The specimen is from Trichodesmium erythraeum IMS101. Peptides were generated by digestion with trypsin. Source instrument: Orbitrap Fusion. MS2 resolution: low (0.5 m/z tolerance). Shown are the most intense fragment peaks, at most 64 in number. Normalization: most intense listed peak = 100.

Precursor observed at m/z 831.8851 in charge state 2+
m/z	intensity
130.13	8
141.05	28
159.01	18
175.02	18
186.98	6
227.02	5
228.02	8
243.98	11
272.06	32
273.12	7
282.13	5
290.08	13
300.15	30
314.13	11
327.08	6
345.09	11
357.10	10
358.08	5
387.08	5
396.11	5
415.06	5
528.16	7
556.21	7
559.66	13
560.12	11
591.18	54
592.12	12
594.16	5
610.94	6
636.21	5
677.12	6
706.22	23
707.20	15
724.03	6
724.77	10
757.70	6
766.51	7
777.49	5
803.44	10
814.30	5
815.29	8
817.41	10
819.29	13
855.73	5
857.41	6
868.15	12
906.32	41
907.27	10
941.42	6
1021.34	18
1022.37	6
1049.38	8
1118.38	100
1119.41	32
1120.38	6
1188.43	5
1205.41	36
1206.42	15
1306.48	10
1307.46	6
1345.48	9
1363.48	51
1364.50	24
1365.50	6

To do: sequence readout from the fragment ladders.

With m/z 831.8851 and charge 2+, the precursor has a neutral mass of 1661.756 Da.

The y series goes from the C-terminus, and its starting value is water plus a proton (19.018):
y1 175.02: +156.00 = R
y2 290.08: +115.06 = D
y? 591.18: +301.10 = a gap that could be D + W
y? 706.22: +115.04 = D
y? 819.29: +113.07 = L/I
y? 906.32: +87.03 = S
y? 1021.34: +115.02 = D
y? 1118.38: +97.04 = P
y? 1205.41: +87.03 = S
y? 1306.48: +101.07 = T
y? 1363.48: +57.00 = G
Going from the last y ion to the whole peptide (MH+): 299.28 = a gap that could be L/I + W

With a proton (1.007) as the starting point, the b ladder from the N-terminus reads:
b2 300.15: +299.14 = a gap that could be L/I + W
b3 357.10: +56.95 = G

From these steps alone: [299.14]GTSPDSLD[301.10]DR. I and L are not distinguished.

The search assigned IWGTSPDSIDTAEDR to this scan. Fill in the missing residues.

IW accounts for the 299.14 gap (calc. 299.163).
TAE accounts for the 301.10 gap (calc. 301.127).
The whole peptide comes to 1661.753 Da, against 1661.756 measured.

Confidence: 99%
Annotated peaks: y1 (175.02) | y2 (290.08) | y5 (591.18) | y6 (706.22) | y7 (819.29) | y8 (906.32) | y9 (1021.34) | y10 (1118.38) | y10 2+ (559.66) | y11 (1205.41) | y12 (1306.48) | y13 (1363.48) | b2 (300.15) | b3 (357.10) | y11-NH3 (1188.43) | y11-H2O 2+ (594.16) | y13-H2O (1345.48) | b2-H2O (282.13) | b5-NH3 (528.16) | a2 (272.06) | Imm-W (159.01) | y5 13C (592.12) | y8 13C (907.27) | y9 13C (1022.37) | y10 13C (1119.41) | y11 13C (1206.42) | y12 13C (1307.46) | y13 13C (1364.50)